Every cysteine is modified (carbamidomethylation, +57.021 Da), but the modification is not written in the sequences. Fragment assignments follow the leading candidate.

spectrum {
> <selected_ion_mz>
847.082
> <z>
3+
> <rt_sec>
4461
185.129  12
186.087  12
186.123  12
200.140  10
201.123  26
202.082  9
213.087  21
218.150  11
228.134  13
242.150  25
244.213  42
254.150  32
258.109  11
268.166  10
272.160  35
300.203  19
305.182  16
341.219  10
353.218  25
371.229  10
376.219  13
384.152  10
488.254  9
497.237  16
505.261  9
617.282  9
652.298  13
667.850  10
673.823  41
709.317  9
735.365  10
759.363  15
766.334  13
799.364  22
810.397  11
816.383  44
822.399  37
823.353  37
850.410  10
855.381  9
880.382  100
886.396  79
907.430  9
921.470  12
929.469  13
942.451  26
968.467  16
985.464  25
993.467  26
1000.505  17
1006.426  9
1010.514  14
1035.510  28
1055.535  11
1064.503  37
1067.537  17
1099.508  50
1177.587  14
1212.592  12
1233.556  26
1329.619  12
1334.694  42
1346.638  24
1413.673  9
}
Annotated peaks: y2-18 (200.140) | y2-17 (201.123) | y2 (218.150) | b3-18 (254.150) | b3 (272.160) | y3 (305.182) | b4-18 (353.218) | b4 (371.229) | y4 (376.219) | y5 (505.261) | y6 (652.298) | y7-64 (735.365) | y7 (799.364) | y8-64 (822.399) | y8 (886.396) | y9-64 (921.470) | b9 (942.451) | y9 (985.464) | y10-64 (1035.510) | b10 (1055.535) | y10 (1099.508) | y11 (1212.592) | y13 (1413.673)
Likeliest peptide: AVTVEQGQELANSLNVSFM(ox)EASAK
Match confidence: almost certain, 99%
Competing matches: none in contention
Modified residues: oxidation on M19; Calculated mass: 2538.2272 Da; Share of listed intensity explained: 39%; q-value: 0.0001; From protein: Rab family GTPase (EHI_108610, A0A8U0WPG2); Species: Entamoeba histolytica; Precursor neutral mass: 2538.224 Da; Order taken from the database: A1-T3, E5-E9, N12-S13, A23-K24

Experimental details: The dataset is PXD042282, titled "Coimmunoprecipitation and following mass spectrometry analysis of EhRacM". Source organism: Entamoeba histolytica HM-1:IMSS. The study asks which proteins bind the Rho small GTPase EhRacM, a negative regulator of macropinocytosis in Entamoeba histolytica. HA-tagged EhRacM and an empty HA vector (mock) were expressed in trophozoites, crosslinked, and immunoprecipitated with anti-HA. Three independent co-IP pairs were analysed by shotgun proteomics. Conditions of this sample: strain: HM-1:IMSS; material: trophozoites; genotype: empty vector (pEhEx-HA mock); treatment: DSP crosslinking; medium: BIS medium; extract: anti-HA co-immunoprecipitation eluate. enzyme=trypsin. Acquisition was done on Orbitrap Fusion Lumos.